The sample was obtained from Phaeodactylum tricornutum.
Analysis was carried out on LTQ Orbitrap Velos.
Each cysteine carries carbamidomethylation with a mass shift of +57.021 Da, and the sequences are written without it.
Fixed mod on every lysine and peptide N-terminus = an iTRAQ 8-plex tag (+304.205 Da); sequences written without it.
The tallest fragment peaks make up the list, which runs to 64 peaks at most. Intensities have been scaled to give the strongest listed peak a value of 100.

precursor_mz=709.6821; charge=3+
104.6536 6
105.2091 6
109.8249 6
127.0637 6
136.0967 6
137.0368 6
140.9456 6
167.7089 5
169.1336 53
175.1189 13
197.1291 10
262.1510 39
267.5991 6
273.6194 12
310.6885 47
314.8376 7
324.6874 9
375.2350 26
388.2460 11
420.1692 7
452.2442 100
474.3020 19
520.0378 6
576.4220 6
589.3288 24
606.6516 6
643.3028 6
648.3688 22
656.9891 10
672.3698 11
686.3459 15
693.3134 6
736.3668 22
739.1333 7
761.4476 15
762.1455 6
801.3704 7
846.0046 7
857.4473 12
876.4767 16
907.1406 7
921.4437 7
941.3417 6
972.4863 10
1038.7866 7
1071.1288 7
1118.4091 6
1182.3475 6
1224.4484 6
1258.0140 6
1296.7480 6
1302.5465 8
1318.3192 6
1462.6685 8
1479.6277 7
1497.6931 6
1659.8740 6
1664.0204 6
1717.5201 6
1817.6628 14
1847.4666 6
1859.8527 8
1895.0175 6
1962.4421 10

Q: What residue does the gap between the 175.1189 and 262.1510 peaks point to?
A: The gap comes to 87.0321. The residue that fits is serine (S), residue mass 87.0320.

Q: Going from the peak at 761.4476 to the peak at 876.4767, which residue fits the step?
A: The two peaks differ by 115.0291; this matches aspartate (D), residue mass 115.0269.

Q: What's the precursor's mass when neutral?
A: It comes to 2126.024 Da, via (m/z − 1.00728) × 3.

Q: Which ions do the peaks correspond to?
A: 175.1189 = y1; 262.1510 = y2; 375.2350 = y3; 474.3020 = y4; 589.3288 = y5; 736.3668 = y6; 921.4437 = y8; 452.2442 = b1; 648.3688 = b3; 761.4476 = b4; 876.4767 = b5; 672.3698 = y6-CH4SO; 857.4473 = y8-CH4SO; 169.1336 = internal PV-CO; 197.1291 = internal PV

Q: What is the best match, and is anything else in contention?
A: M(+15.99)PVIDTDNGQM(+15.99)DVISR
P(correct): 99%

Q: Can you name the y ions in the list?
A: y1, y2, y3, y4, y5, y6 and y8.

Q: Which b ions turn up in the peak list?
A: b1, b3, b4 and b5.

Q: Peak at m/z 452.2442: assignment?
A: Identity of m/z 452.2442: b1 - the first residue (M), charge 1+.

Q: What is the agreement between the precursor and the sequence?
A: From the calculated m/z, 709.6836, an error of -2.2 ppm follows.